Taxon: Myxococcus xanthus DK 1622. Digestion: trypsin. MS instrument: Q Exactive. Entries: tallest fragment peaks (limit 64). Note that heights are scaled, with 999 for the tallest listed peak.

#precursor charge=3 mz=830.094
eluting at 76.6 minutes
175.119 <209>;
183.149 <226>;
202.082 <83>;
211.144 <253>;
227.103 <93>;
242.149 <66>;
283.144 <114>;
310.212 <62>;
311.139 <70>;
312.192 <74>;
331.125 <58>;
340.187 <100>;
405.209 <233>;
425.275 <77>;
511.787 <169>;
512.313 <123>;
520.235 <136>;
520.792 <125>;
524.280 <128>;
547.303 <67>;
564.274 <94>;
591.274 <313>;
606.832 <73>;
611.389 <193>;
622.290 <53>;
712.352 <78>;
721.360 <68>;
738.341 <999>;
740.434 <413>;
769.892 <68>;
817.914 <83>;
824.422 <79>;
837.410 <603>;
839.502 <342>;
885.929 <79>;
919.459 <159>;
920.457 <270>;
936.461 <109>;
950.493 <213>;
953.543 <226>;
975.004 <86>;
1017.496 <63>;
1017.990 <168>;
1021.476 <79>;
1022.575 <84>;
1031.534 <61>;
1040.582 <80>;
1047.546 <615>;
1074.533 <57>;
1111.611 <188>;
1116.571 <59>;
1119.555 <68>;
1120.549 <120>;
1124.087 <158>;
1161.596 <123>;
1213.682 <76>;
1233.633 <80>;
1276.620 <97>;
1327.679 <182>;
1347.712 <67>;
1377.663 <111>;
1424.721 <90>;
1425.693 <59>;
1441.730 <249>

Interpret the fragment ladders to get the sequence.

With m/z 830.094 and charge 3+, the precursor has a neutral mass of 2487.260 Da.

y ladder as read from the C-terminus, with water plus a proton (19.018) as the base:
y1 175.119: +156.101 = R
y3 405.209: +230.090 = maybe E + T, or M + V; order not shown
y4 520.235: +115.026 = D
y5 591.274: +71.039 = A
y6 738.341: +147.067 = F
y7 837.410: +99.069 = V
y8 950.493: +113.083 = L/I
y9 1047.546: +97.053 = P
y10 1161.596: +114.050 = N
y11 1276.620: +115.024 = D
y12 1377.663: +101.043 = T
From the last y ion to the intact peptide (MH+): 1110.60 = unidentified residues

b ladder, starting at 1.007 for a proton, read from the N-terminus:
b ion 512.313: +511.306 = unidentified residues
b ion 611.389: +99.076 = V
b ion 740.434: +129.045 = E
b ion 839.502: +99.068 = V
b ion 953.543: +114.041 = N
b ion 1040.582: +87.039 = S
b ion 1111.611: +71.029 = A
b ion 1327.679: +216.068 = maybe D + T, or E + S; order not shown
b ion 1441.730: +114.051 = N

Sequence with mass gaps: {511.306}VEVNSATDNPLVFAD{230.090}R. L = Leu or Ile.

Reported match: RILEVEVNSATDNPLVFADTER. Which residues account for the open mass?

511.306: RILE, 511.312 by calculation
230.090: TE, 230.090 by calculation
Whole peptide: calculated 2487.261 Da, measured 2487.260.

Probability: 0.99
Fragment matches:
* 175.119 = y1
* 183.149 = int(PL-CO)
* 202.082 = int(NS)
* 211.144 = int(PL)
* 310.212 = int(PLV)
* 331.125 = int(TDN)
* 405.209 = y3
* 511.787 = b9-H2O 2+
* 512.313 = b4
* 520.235 = y4
* 520.792 = b9 2+
* 524.280 = y9 2+
* 547.303 = b10-H2O 2+
* 591.274 = y5
* 606.832 = b11 2+
* 611.389 = b5
* 721.360 = b13 2+
* 738.341 = y6
* 740.434 = b6
* 769.892 = b14 2+
* 817.914 = b15-NH3 2+
* 824.422 = prec-NH3 3+
* 837.410 = y7
* 839.502 = b7
* 950.493 = y8
* 953.543 = b8
* 1022.575 = b9-H2O
* 1040.582 = b9
* 1047.546 = y9
* 1111.611 = b10
* 1161.596 = y10
* 1276.620 = y11
* 1327.679 = b12
* 1377.663 = y12
* 1424.721 = b13-NH3
* 1441.730 = b13